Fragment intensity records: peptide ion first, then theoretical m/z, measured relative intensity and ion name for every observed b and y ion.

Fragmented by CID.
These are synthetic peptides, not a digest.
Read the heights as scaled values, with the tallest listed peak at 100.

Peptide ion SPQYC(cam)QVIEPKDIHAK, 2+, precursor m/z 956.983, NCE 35
m/z 313.151: 3 [b3] | m/z 355.209: 9 [y3] | m/z 468.293: 25 [y4] | m/z 469.259: 4 [y8++] | m/z 476.214: 5 [b4] | m/z 525.801: 1 [y9++] | m/z 575.335: 1 [y10++] | m/z 583.320: 13 [y5] |
m/z 636.245: 6 [b5] | m/z 639.364: 1 [y11++] | m/z 665.827: 9 [b11++] | m/z 711.415: 4 [y6] | m/z 719.380: 4 [y12++] | m/z 764.303: 11 [b6] | m/z 779.882: 2 [b13++] | m/z 800.911: 19 [y13++] |
m/z 808.468: 100 [y7] | m/z 848.412: 12 [b14++] | m/z 863.372: 28 [b7] | m/z 864.941: 25 [y14++] | m/z 883.930: 27 [b15++] | m/z 913.467: 11 [y15++] | m/z 937.510: 36 [y8] | m/z 976.456: 18 [b8] |
m/z 1050.594: 46 [y9] | m/z 1105.498: 41 [b9] | m/z 1149.663: 18 [y10] | m/z 1277.721: 8 [y11] | m/z 1330.646: 1 [b11] | m/z 1437.752: 9 [y12] | m/z 1445.673: 34 [b12] | m/z 1558.757: 13 [b13] |
m/z 1600.815: 5 [y13] | m/z 1695.816: 3 [b14] | m/z 1728.874: 2 [y14]

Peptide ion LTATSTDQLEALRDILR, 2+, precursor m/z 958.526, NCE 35
m/z 401.287: 29 [y3] | m/z 516.314: 9 [y4] | m/z 549.835: 5 [y9++] | m/z 613.864: 100 [y10++] | m/z 671.378: 6 [y11++] | m/z 672.415: 5 [y5] | m/z 690.330: 3 [b7] | m/z 700.873: 8 [b13++] |
m/z 721.902: 6 [y12++] | m/z 758.386: 5 [b14++] | m/z 765.418: 8 [y13++] | m/z 785.499: 3 [y6] | m/z 814.928: 6 [b15++] | m/z 815.942: 8 [y14++] | m/z 818.389: 5 [b8] | m/z 851.460: 12 [y15++] |
m/z 856.536: 35 [y7] | m/z 871.470: 3 [b16++] | m/z 901.984: 14 [y16++] | m/z 931.473: 23 [b9] | m/z 985.579: 6 [y8] | m/z 1060.516: 8 [b10] | m/z 1098.663: 6 [y9] | m/z 1131.553: 3 [b11] |
m/z 1226.722: 14 [y10] | m/z 1244.637: 3 [b12] | m/z 1341.749: 2 [y11] | m/z 1400.738: 9 [b13] | m/z 1442.796: 2 [y12] | m/z 1515.765: 53 [b14] | m/z 1628.849: 5 [b15] | m/z 1741.933: 21 [b16]

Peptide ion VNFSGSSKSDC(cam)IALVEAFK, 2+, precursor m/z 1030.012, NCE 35
m/z 294.181: 5 [y2] | m/z 361.187: 7 [b3] | m/z 365.218: 20 [y3] | m/z 447.719: 5 [b9++] | m/z 448.219: 5 [b4] | m/z 494.261: 41 [y4] | m/z 505.241: 5 [b5] | m/z 525.786: 5 [y9++] |
m/z 583.300: 2 [y10++] | m/z 585.248: 5 [b11++] | m/z 592.273: 5 [b6] | m/z 593.329: 39 [y5] | m/z 626.816: 7 [y11++] | m/z 641.790: 5 [b12++] | m/z 677.309: 14 [b13++] | m/z 679.305: 9 [b7] |
m/z 706.413: 32 [y6] | m/z 733.851: 18 [b14++] | m/z 734.379: 14 [y13++] | m/z 777.451: 43 [y7] | m/z 783.385: 11 [b15++] | m/z 806.406: 25 [y15++] | m/z 807.400: 18 [b8] | m/z 847.906: 11 [b16++] |
m/z 849.922: 52 [y16++] | m/z 883.425: 16 [b17++] | m/z 890.535: 16 [y8] | m/z 894.432: 14 [b9] | m/z 923.456: 91 [y17++] | m/z 956.959: 14 [b18++] | m/z 980.478: 30 [y18++] | m/z 1009.458: 50 [b10] |
m/z 1050.565: 34 [y9] | m/z 1165.592: 34 [y10] | m/z 1169.489: 9 [b11] | m/z 1252.624: 100 [y11] | m/z 1282.573: 18 [b12] | m/z 1353.610: 23 [b13] | m/z 1380.719: 23 [y12] | m/z 1466.694: 23 [b14] |
m/z 1467.751: 45 [y13] | m/z 1554.783: 9 [y14] | m/z 1565.763: 30 [b15] | m/z 1611.805: 14 [y15] | m/z 1694.805: 16 [b16] | m/z 1698.837: 9 [y16] | m/z 1765.843: 9 [b17] | m/z 1912.911: 7 [b18]

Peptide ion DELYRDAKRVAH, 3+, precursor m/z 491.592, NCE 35
m/z 156.077: 9 [y1] | m/z 227.114: 2 [y2] | m/z 245.077: 9 [b2] | m/z 305.693: 3 [y5++] | m/z 326.182: 2 [y3] | m/z 341.211: 100 [y6++] | m/z 358.161: 2 [b3] | m/z 396.680: 1 [b6++] |
m/z 398.725: 3 [y7++] | m/z 432.198: 1 [b7++] | m/z 476.775: 6 [y8++] | m/z 482.283: 6 [y4] | m/z 558.307: 16 [y9++] | m/z 574.296: 3 [b9++] | m/z 610.378: 5 [y5] | m/z 614.849: 37 [y10++] |
m/z 623.831: 4 [b10++] | m/z 659.349: 62 [b11++] | m/z 677.325: 9 [b5] | m/z 679.370: 3 [y11++] | m/z 681.415: 2 [y6] | m/z 792.352: 63 [b6] | m/z 796.442: 1 [y7] | m/z 863.389: 1 [b7]

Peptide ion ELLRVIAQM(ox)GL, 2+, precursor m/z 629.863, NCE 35
m/z 243.134: 5 [b2] | m/z 336.159: 15 [y3] | m/z 356.218: 1 [b3] | m/z 398.258: 6 [b7++] | m/z 452.258: 2 [y8++] | m/z 462.287: 3 [b8++] | m/z 464.217: 22 [y4] | m/z 508.800: 6 [y9++] |
m/z 512.319: 4 [b4] | m/z 535.254: 68 [y5] | m/z 564.316: 100 [b10++] | m/z 565.342: 19 [y10++] | m/z 611.388: 26 [b5] | m/z 648.339: 6 [y6] | m/z 724.472: 56 [b6] | m/z 747.407: 5 [y7] |
m/z 795.509: 37 [b7] | m/z 903.508: 4 [y8] | m/z 923.567: 23 [b8] | m/z 1016.592: 3 [y9] | m/z 1070.603: 3 [b9] | m/z 1127.624: 4 [b10]

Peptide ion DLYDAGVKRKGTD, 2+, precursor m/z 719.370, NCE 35
m/z 229.118: 3 [b2] | m/z 352.706: 2 [y6++] | m/z 392.182: 4 [b3] | m/z 402.240: 4 [y7++] | m/z 420.209: 8 [y4] | m/z 430.751: 3 [y8++] | m/z 466.270: 55 [y9++] | m/z 507.209: 8 [b4] |
m/z 509.769: 3 [b9++] | m/z 523.783: 12 [y10++] | m/z 573.817: 17 [b10++] | m/z 576.310: 22 [y5] | m/z 578.246: 7 [b5] | m/z 602.328: 9 [b11++] | m/z 605.315: 26 [y11++] | m/z 635.267: 14 [b6] |
m/z 652.852: 40 [b12++] | m/z 661.857: 100 [y12++] | m/z 704.405: 25 [y6] | m/z 734.336: 4 [b7] | m/z 803.473: 7 [y7] | m/z 860.495: 28 [y8] | m/z 862.430: 3 [b8] | m/z 931.532: 32 [y9] |
m/z 1018.532: 11 [b9] | m/z 1046.559: 13 [y10] | m/z 1146.627: 2 [b10] | m/z 1209.622: 4 [y11]

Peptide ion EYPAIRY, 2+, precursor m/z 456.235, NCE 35
m/z 182.081: 11 [y1] | m/z 261.655: 3 [y4++] | m/z 293.113: 17 [b2] | m/z 310.182: 100 [y5++] | m/z 338.182: 92 [y2] | m/z 365.698: 2 [b6++] | m/z 391.713: 1 [y6++] | m/z 451.266: 8 [y3] |
m/z 522.303: 7 [y4] | m/z 619.356: 45 [y5] | m/z 730.388: 5 [b6]

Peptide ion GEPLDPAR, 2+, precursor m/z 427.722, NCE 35
m/z 187.071: 3 [b2] | m/z 334.690: 100 [y6++] | m/z 343.209: 2 [y3] | m/z 458.236: 2 [y4] | m/z 512.235: 1 [b5] | m/z 668.373: 9 [y6]